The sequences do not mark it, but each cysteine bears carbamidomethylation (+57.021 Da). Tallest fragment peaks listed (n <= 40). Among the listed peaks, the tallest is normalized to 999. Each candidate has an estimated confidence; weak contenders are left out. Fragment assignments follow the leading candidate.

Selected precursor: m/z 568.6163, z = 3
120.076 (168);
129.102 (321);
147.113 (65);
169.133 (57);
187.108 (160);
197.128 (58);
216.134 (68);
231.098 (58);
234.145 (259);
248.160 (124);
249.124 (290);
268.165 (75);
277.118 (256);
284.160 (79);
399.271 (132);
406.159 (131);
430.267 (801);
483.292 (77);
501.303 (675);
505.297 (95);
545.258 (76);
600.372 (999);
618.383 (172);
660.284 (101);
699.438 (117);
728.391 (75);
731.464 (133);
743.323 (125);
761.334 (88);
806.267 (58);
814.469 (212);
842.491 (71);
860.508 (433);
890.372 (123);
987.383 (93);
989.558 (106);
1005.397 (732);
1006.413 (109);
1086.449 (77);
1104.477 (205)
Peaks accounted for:
  147.113 y1
  234.145 y2
  430.267 y4
  501.303 y5
  600.372 y6
  699.438 y7
  814.469 y8
  545.258 b5
  660.284 b6
  761.334 b7
  890.372 b8
  1005.397 b9
  1104.477 b10
  129.102 y1-H2O
  216.134 y2-H2O
  483.292 y5-H2O
  284.160 b3-NH3
  743.323 b7-H2O
  987.383 b9-H2O
  1086.449 b10-H2O
  169.133 int. PV-CO
  187.108 int. VS
  197.128 int. PV
  231.098 int. TE
  268.165 int. VAP
Assignment: AKTEDDTEDVVAPVSK
Assignment confidence: very high
Precursor mass error: +0.6 ppm
Backbone bonds with an ion: 10 of 15
Residues the ladder does not order: A1-D5, P13-V14
Looks chimeric with: FEEIIKETK [z=2] - y2 248.160, b2 277.118, b3 406.159, y4 505.297, y5 618.383, y6 731.464, y7 860.508, y8 989.558

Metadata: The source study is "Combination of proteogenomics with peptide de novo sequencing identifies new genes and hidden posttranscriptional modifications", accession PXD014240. Sample source (organism): Sordaria macrospora. Digestion was done with trypsin.